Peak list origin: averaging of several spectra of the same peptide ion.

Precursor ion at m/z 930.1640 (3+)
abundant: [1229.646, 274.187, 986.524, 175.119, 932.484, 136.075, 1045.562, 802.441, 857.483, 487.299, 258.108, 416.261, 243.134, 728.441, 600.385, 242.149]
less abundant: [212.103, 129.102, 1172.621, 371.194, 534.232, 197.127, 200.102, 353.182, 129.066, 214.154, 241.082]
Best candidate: RYC(cam)VQLSQIQGLIGSVEEQLAQLR 90%
From protein: Keratin, type I cytoskeletal 17 (KRT17, Q04695)
Species: Homo sapiens
Ion assignments:
ion	m/z
imm(Y)	136.075
y1	175.119
internal AQ	200.102
internal QL-CO	214.154
internal QL	242.149
internal EQ	258.108
internal EQL-H2O	353.182
internal EQL	371.194
y3	416.261
y4	487.299
y5	600.385
y6	728.441
y7	857.483
y8	986.524
y10	1172.621
y11	1229.646

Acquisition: Sample organism: Homo sapiens. Fragment ions were generated by HCD.